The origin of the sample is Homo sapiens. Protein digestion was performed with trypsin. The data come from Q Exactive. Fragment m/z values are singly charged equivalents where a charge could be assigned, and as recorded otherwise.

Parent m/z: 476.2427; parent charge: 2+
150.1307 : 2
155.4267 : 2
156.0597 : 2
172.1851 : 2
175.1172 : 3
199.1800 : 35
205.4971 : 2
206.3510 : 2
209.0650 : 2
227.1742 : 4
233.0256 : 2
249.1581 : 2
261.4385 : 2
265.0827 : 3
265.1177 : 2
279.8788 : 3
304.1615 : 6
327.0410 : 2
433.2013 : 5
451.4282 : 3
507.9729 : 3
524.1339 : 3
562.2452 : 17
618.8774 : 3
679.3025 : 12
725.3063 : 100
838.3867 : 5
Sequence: ILYQNTEA (0.35)
Interpreted peaks:
562.2452: y5
725.3063: y6
838.3867: y7
227.1742: b2
199.1800: a2